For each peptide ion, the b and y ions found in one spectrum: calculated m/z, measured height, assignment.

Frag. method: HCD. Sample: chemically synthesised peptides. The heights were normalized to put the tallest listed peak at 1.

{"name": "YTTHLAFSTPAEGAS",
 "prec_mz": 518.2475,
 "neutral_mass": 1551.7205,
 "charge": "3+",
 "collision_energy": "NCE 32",
 "mz_array": [106.050,234.108,265.118,308.658,344.177,363.151,461.227,503.225,531.241,616.309,632.289,687.346,834.414,921.446],
 "intensity_array": [0.150,0.091,0.188,0.097,0.082,0.132,0.082,0.457,0.577,0.687,0.138,1.000,0.682,0.233],
 "assignment": ["y(1)","y(3)","b(2)","b(5)++","b(6)++","y(4)","b(8)++","b(4)","y(6)","b(5)","y(7)","b(6)","b(7)","b(8)"]}

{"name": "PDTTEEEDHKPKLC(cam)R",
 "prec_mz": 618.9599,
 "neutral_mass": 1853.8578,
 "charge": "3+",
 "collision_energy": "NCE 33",
 "mz_array": [175.119,213.087,314.135,337.194,415.182,448.234,469.771,591.749,656.327,673.268,673.381,704.323,720.849,771.372,801.476,821.896,879.410,917.337,938.535],
 "intensity_array": [0.078,0.459,0.168,0.062,0.098,0.065,0.299,0.065,0.179,0.040,1.000,0.083,0.227,0.300,0.073,0.599,0.684,0.144,0.108],
 "assignment": ["y(1)","b(2)","b(3)","y(5)++","b(4)","y(3)","y(7)++","b(10)++","y(10)++","b(6)","y(5)","b(12)++","y(11)++","y(12)++","y(6)","y(13)++","y(14)++","b(8)","y(7)"]}

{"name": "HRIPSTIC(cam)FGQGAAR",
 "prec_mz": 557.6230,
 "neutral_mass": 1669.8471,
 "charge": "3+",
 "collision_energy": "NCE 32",
 "mz_array": [175.119,294.167,296.172,317.193,346.696,353.685,374.215,403.238,407.251,433.701,483.253,502.273,556.787,559.295,585.298,591.336,632.809,689.351,692.384,706.363,767.401,805.468,866.394,965.499,979.478],
 "intensity_array": [0.168,0.066,0.064,0.027,0.269,0.016,0.323,0.175,0.082,0.125,0.247,0.191,0.057,0.979,0.020,0.022,0.021,0.057,0.450,0.953,0.019,0.417,1.000,0.070,0.084],
 "assignment": ["y(1)","b(2)","b(5)++","y(3)","b(6)++","y(7)++","y(4)","b(7)++","b(3)","y(8)++","b(8)++","y(5)","b(9)++","y(6)","b(10)++","b(5)","y(12)++","y(13)++","b(6)","y(7)","y(14)++","b(7)","y(8)","b(8)","y(9)"]}

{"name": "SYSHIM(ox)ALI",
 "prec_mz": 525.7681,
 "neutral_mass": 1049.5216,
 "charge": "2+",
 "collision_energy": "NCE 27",
 "mz_array": [132.102,245.186,368.160,403.679,735.313,806.350,919.434],
 "intensity_array": [0.348,0.181,0.141,0.214,0.208,1.000,0.390],
 "assignment": ["y(1)","y(2)","b(6)++","b(7)++","b(6)","b(7)","b(8)"]}

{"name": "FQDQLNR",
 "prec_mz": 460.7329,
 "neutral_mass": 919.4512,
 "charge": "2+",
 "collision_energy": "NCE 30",
 "mz_array": [175.119,276.134,289.162,387.199,391.161,402.246,530.305,645.331,773.390],
 "intensity_array": [0.176,0.203,0.111,0.073,0.054,0.133,0.242,1.000,0.169],
 "assignment": ["y(1)","b(2)","y(2)","y(6)++","b(3)","y(3)","y(4)","y(5)","y(6)"]}

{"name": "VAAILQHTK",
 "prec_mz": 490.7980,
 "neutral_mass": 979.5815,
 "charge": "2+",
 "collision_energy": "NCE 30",
 "mz_array": [147.113,171.113,242.150,385.219,405.745,626.362,739.446,810.483,881.520],
 "intensity_array": [0.900,1.000,0.510,0.318,0.370,0.752,0.370,0.769,0.350],
 "assignment": ["y(1)","b(2)","b(3)","y(3)","y(7)++","y(5)","y(6)","y(7)","y(8)"]}

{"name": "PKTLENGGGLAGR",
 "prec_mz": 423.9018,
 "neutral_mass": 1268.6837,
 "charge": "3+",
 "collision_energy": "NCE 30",
 "mz_array": [152.092,175.119,208.634,226.155,232.140,237.145,265.656,303.178,327.203,342.190,370.701,416.262,440.287,473.283,484.264,530.305,569.329,586.823,587.326,683.372,701.369,740.394,830.411,854.437],
 "intensity_array": [0.014,0.102,0.062,0.096,0.213,0.026,0.022,1.000,0.044,0.040,0.029,0.184,0.016,0.417,0.012,0.336,0.093,0.045,0.393,0.046,0.079,0.018,0.022,0.079],
 "assignment": ["y(3)++","y(1)","y(4)++","b(2)","y(2)","y(5)++","y(6)++","y(3)","b(3)","b(6)++","b(7)++","y(4)","b(4)","y(5)","b(10)++","y(6)","b(5)","y(12)++","y(7)","b(6)","y(8)","b(7)","y(9)","b(9)"]}

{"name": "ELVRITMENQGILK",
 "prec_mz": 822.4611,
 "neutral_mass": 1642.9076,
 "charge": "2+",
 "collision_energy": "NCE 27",
 "mz_array": [147.113,260.197,430.302,607.814,636.324,972.518,1214.620,1271.641,1384.725,1497.809],
 "intensity_array": [0.555,1.000,0.312,0.385,0.590,0.633,0.442,0.628,0.860,0.917],
 "assignment": ["y(1)","y(2)","y(4)","b(10)++","b(11)++","b(8)","b(10)","b(11)","b(12)","b(13)"]}

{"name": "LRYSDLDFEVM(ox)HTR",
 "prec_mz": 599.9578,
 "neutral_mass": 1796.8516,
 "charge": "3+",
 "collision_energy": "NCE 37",
 "mz_array": [175.119,207.116,270.192,276.167,280.634,318.161,330.168,374.703,413.226,432.217,468.224,520.288,560.261,582.279,635.315,659.329,748.399,788.372,863.426,935.440,1010.494,1139.537],
 "intensity_array": [0.382,0.069,0.066,0.152,0.055,0.018,0.063,0.021,0.323,0.050,0.039,0.040,0.201,0.026,0.777,0.173,0.147,0.089,1.000,0.114,0.138,0.169],
 "assignment": ["y(1)","y(3)++","b(2)","y(2)","y(4)++","b(5)++","y(5)++","b(6)++","y(3)","b(7)++","y(7)++","b(4)","y(4)","y(9)++","b(5)","y(5)","b(6)","y(6)","b(7)","y(7)","b(8)","b(9)"]}

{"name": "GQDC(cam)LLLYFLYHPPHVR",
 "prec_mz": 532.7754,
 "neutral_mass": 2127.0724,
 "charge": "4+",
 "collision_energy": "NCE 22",
 "mz_array": [175.119,186.087,303.180,371.709,389.214,443.568,453.241,481.263,509.783,574.229,583.317,605.352,609.996,648.338,664.849,687.313,721.391,742.411,777.933,800.397,834.475,963.460],
 "intensity_array": [0.023,0.070,0.038,0.053,0.102,0.269,0.240,0.085,0.500,0.194,0.917,0.141,0.023,0.073,1.000,0.323,0.487,0.028,0.087,0.253,0.056,0.068],
 "assignment": ["y(1)","b(2)","y(5)++","y(6)++","y(9)+++","y(10)+++","y(7)++","y(11)+++","y(8)++","b(5)","y(9)++","y(5)","y(14)+++","y(15)+++","y(10)++","b(6)","y(11)++","y(6)","y(12)++","b(7)","y(13)++","b(8)"]}

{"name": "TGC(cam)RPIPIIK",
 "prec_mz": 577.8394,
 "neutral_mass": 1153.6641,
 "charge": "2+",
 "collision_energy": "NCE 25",
 "mz_array": [147.113,159.076,260.197,319.107,343.176,373.281,391.703,448.245,470.334,475.208,498.805,504.787,527.315,572.261,680.471,685.345,782.398,836.572,895.482,996.602,1008.566,1053.624],
 "intensity_array": [0.734,0.009,0.751,0.009,0.048,0.020,0.616,0.450,0.452,0.089,0.019,0.329,0.038,0.006,0.081,0.546,0.012,0.013,1.000,0.006,0.718,0.007],
 "assignment": ["y(1)","b(2)","y(2)","b(3)","b(6)++","y(3)","b(7)++","b(8)++","y(4)","b(4)","y(8)++","b(9)++","y(9)++","b(5)","y(6)","b(6)","b(7)","y(7)","b(8)","y(8)","b(9)","y(9)"]}

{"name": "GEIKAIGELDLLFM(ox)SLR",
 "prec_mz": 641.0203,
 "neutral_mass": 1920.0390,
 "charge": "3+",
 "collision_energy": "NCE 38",
 "mz_array": [175.119,187.071,288.203,300.155,335.173,375.235,399.721,428.250,499.287,513.777,522.270,612.372,669.339,782.423,798.436,895.507,1010.534,1026.547,1139.631],
 "intensity_array": [0.296,0.145,0.086,0.130,0.152,0.318,0.054,0.077,0.358,0.091,0.378,0.331,1.000,0.432,0.455,0.131,0.147,0.653,0.125],
 "assignment": ["y(1)","b(2)","y(2)","b(3)","y(5)++","y(3)","b(8)++","b(4)","b(5)","b(10)++","y(4)","b(6)","y(5)","y(6)","b(8)","y(7)","y(8)","b(10)","b(11)"]}

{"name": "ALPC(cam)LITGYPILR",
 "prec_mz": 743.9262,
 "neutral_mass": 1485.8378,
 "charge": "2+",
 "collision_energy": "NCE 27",
 "mz_array": [175.119,185.128,282.181,288.203,401.287,442.212,498.340,555.296,603.339,651.866,661.403,668.380,708.408,718.425,769.428,819.472,826.449,932.556,989.512,1045.641,1205.671,1302.724],
 "intensity_array": [0.015,0.019,0.004,0.007,0.001,0.016,0.073,0.038,0.017,1.000,0.032,0.028,0.015,0.135,0.011,0.234,0.004,0.151,0.008,0.096,0.027,0.056],
 "assignment": ["y(1)","b(2)","b(3)","y(2)","y(3)","b(4)","y(4)","b(5)","y(10)++","y(11)++","y(5)","b(6)","y(12)++","y(6)","b(7)","y(7)","b(8)","y(8)","b(9)","y(9)","y(10)","y(11)"]}